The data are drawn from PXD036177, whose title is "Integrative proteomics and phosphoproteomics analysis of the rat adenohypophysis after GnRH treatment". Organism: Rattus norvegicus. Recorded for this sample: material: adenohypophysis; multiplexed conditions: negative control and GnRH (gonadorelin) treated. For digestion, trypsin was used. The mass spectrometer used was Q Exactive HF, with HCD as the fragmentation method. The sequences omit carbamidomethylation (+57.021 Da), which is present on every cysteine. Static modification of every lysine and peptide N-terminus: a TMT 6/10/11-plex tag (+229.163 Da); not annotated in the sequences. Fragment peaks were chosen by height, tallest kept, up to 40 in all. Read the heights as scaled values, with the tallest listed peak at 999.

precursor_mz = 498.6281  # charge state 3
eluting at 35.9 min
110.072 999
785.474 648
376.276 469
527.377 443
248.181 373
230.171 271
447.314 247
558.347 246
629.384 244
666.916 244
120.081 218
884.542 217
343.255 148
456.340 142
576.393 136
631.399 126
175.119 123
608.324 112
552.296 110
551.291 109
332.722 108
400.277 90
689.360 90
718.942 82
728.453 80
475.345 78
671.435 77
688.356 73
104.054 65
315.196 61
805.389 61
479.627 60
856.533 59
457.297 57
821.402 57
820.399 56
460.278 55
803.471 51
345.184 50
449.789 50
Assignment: LEM[Oxidation]EGITVK
How sure: 90%
Chemical formula: C60[13C]8H118N12[15N]2O20S
Monoisotopic mass: 1492.8577 Da
Bonds covered: 4 of 8
Source protein: Probable ATP-dependent RNA helicase DDX46 (Ddx46, Q62780)
Organism: Rattus norvegicus
Measured neutral mass: 1492.862 Da
Assignments: 376.276 y1 | 475.345 y2 | 576.393 y3 | 343.255 b1 | 104.054 imm M | 230.171 whole tag